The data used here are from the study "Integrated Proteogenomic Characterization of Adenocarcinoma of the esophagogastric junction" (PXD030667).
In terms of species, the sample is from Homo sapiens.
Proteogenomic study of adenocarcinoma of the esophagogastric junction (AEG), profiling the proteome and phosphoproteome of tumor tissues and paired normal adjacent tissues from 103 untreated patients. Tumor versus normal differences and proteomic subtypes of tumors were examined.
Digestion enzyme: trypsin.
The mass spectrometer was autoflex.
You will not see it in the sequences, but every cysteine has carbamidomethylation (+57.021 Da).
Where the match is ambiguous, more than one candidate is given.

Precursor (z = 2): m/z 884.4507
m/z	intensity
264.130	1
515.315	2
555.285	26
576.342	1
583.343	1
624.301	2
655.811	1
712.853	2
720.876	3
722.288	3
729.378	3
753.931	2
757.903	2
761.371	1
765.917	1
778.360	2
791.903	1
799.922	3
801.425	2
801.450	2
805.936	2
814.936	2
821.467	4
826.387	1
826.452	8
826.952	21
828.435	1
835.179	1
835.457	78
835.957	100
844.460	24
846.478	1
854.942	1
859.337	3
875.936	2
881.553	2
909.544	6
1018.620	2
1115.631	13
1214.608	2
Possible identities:
#1 VLLLEANRHS[Phospho]PGPER | 0.90
Modifications: phosphorylation on S10
Molecular formula: C73H123N24O25P
Matched intensity: 72%
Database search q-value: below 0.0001
Source protein: CAP-Gly domain-containing linker protein 2 (CLIP2, Q9UDT6)
Protein positions: 914-928
Explained peaks: y5 = 555.285, y6 +S[Phospho] = 722.288, y7 +H = 859.337, y13²⁺ = 778.360, b8 = 909.544, y6-H3PO4 = 624.301, y7-H3PO4 = 761.371, y13-H3PO4²⁺ = 729.378, y14-NH3²⁺ = 826.387, b10-H3PO4 = 1115.631, a8 = 881.553, parent-H3PO4²⁺ = 835.457, parent-NH3²⁺ = 875.936, parent-H3PO4²⁺ M+1 = 835.957